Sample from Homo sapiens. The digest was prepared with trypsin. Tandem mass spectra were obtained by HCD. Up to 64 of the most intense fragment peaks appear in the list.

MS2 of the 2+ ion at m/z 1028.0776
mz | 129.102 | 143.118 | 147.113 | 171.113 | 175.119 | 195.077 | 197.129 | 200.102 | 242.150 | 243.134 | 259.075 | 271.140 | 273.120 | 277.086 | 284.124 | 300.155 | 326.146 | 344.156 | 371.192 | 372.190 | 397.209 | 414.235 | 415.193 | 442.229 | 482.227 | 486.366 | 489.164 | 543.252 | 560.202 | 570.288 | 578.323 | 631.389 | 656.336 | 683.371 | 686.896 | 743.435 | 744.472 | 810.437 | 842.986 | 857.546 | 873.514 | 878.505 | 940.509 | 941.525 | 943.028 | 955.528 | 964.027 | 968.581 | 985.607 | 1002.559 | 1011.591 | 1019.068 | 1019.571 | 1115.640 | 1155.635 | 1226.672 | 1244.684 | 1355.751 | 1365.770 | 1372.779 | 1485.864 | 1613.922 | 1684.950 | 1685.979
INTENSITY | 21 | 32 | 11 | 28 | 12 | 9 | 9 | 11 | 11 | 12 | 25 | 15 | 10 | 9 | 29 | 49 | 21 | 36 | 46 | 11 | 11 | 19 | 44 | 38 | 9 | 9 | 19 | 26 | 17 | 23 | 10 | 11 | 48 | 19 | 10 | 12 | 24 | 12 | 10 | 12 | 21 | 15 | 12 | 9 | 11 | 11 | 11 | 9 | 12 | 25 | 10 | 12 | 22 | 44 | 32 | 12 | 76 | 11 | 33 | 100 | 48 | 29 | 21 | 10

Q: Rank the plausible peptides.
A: GLEAAQIKELEELRQTVK, probability 99%

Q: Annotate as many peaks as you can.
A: y11 (1372.779), y10 (1244.684), b3 (300.155), y12 (1485.864), b4 (371.192), y9 (1115.640), b5 (442.229), a2 (143.118), y13 (1613.922), b2 (171.113), y8 (1002.559), y6 (744.472), b6 (570.288), precursor-NH3²⁺ (1019.571), y7 (873.514), y14 (1684.950), y1-H2O (129.102), a5 (414.235), b7 (683.371), int. AAQ (271.140), y15²⁺ (878.505), y12²⁺ (743.435), precursor-H2O²⁺ (1019.068), b9 (940.509), y10-H2O (1226.672), int. LE (243.134), y11-NH3 (1355.751), y1 (147.113), int. QI (242.150), y5 (631.389), y16²⁺ (943.028), int. AQ (200.102), y14²⁺ (842.986), y11²⁺ (686.896)

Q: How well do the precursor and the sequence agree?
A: Calculated m/z 1028.0759 implies an error of +1.7 ppm.

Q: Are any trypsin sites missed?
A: Yes, 2: after K8 and R14.